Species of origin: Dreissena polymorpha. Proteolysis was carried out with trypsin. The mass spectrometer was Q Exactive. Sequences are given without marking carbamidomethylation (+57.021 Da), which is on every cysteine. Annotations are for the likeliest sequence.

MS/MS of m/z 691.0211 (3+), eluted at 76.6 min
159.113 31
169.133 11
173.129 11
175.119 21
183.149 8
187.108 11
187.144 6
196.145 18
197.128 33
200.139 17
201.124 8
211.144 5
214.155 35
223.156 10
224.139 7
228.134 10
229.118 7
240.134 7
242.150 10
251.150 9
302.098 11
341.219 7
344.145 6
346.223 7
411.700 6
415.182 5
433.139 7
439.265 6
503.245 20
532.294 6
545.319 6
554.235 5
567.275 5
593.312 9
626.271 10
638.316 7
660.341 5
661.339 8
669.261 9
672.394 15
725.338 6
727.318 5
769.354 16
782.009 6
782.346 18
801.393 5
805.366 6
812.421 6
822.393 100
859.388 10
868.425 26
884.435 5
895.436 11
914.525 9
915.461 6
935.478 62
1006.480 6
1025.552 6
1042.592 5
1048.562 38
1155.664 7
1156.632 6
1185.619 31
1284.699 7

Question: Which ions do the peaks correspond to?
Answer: 169.133 -> internal PV-CO, 175.119 -> y(1), 183.149 -> internal LP-CO, 197.128 -> internal PV, 201.124 -> internal LD-CO, 211.144 -> internal LP, 214.155 -> a(2), 223.156 -> internal HI-CO, 224.139 -> b(2)-H2O, 229.118 -> internal LD, 242.150 -> b(2), 251.150 -> internal HI, 302.098 -> internal DDA, 344.145 -> internal LDD, 411.700 -> y(6)^2+, 415.182 -> internal LDDA, 433.139 -> internal DDAM, 503.245 -> b(9)-H2O^2+, 567.275 -> b(5)-H2O, 593.312 -> y(9)^2+, 626.271 -> y(4), 638.316 -> b(6)-H2O, 725.338 -> y(5), 769.354 -> b(7)-H2O, 801.393 -> y(13)^2+, 805.366 -> y(6)-NH3, 822.393 -> y(6), 868.425 -> b(8)-H2O, 915.461 -> y(15)^2+, 935.478 -> y(7), 1048.562 -> y(8), 1185.619 -> y(9), 1284.699 -> y(10)

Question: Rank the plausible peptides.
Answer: QILDDAMVHILPVCYQR (prob. 99%)